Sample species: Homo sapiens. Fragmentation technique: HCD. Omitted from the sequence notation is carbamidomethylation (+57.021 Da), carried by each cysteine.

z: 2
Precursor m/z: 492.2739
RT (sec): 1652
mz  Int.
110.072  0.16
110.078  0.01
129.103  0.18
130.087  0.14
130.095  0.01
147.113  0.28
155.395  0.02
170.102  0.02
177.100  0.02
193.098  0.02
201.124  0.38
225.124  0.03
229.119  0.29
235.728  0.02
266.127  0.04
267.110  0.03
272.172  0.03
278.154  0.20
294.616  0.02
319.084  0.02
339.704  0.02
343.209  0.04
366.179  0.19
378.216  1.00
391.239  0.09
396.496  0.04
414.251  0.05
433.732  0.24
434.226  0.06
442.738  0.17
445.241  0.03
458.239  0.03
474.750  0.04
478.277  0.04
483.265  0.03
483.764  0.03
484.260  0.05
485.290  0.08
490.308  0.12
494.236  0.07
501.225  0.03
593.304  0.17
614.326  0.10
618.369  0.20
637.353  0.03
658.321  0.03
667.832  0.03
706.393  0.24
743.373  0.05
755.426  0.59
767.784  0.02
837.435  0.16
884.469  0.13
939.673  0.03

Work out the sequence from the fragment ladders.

The precursor ion (m/z 492.2739, charge 2+) has a neutral mass of 982.533 Da.

From a start of water plus a proton (19.018), the y ions read from the C-terminal end:
y1 147.113: +128.095 = K
y2 278.154: +131.041 = M
y3 391.239: +113.085 = L/I
y4 490.308: +99.069 = V
y5 618.369: +128.061 = Q
y6 755.426: +137.057 = H
y7 884.469: +129.043 = E
Delta mass, final y ion to intact peptide (MH+): 99.07 = V

From a start of one proton (1.007), the b ions read from the N-terminal end:
b2 229.119: +228.112 = a mass that would fit D + L/I, or E + V, or M + P
b3 366.179: +137.060 = H
b4 494.236: +128.057 = Q
b5 593.304: +99.068 = V
b6 706.393: +113.089 = L/I
b7 837.435: +131.042 = M
The gap from the last b ion to the whole peptide (MH+, less water) is 128.09, which corresponds to K

The match is the peptide VEHQVLMK. Its calculated mass is 982.527 Da. These steps cannot tell L from I.

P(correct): 99%
Assignments: imm. H (110.072); y1-H2O (129.103); y1-NH3 (130.087); y1 (147.113); a2 (201.124); b2 (229.119); HQ internal (266.127); EH internal (267.110); y2 (278.154); b3 (366.179); y6^2 (378.216); y3 (391.239); y7-H2O^2 (433.732); y7-NH3^2 (434.226); y7^2 (442.738); HQVL internal (478.277); prec-H2O^2 (483.265); prec-NH3^2 (483.764); y4 (490.308); b4 (494.236); b5 (593.304); y5 (618.369); b6 (706.393); y6 (755.426); b7 (837.435); y7 (884.469)